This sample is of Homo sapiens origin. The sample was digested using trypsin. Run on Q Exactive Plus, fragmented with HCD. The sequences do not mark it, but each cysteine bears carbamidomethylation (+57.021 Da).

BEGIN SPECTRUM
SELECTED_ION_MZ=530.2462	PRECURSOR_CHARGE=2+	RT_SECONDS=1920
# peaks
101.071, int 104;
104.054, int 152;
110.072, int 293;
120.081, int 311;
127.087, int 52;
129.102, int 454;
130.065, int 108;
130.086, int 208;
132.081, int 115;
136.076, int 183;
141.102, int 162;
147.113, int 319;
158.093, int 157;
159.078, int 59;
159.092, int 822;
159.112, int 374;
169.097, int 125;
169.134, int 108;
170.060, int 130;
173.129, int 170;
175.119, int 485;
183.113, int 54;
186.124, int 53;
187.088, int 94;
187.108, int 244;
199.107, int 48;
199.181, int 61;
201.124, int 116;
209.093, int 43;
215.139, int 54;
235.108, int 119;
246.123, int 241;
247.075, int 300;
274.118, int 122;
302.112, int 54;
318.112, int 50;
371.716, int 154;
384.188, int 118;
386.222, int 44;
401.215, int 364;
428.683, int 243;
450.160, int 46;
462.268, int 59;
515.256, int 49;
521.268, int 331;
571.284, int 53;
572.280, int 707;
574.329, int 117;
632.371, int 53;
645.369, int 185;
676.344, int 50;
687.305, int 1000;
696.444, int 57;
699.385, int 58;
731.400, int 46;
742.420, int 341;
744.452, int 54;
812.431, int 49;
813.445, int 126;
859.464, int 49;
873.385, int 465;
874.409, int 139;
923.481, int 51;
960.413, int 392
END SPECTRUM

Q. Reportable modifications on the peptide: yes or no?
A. None to report.

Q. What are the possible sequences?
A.
  VSWDGNPER | 99%

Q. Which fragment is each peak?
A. {"y(1)": 175.12, "y(3)": 401.22, "y(4)": 515.26, "y(5)": 572.28, "y(6)": 687.31, "y(7)": 873.39, "y(8)": 960.41, "b(2)": 187.11, "y(1)-NH3": 158.09, "y(3)-NH3": 384.19, "y(7)-NH3^2": 428.68, "b(2)-H2O": 169.10, "a(2)": 159.11, "internal-SW-CO": 246.12, "internal-SW": 274.12, "internal-WD": 302.11, "Imm-W": 159.09}

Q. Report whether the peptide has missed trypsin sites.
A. None present.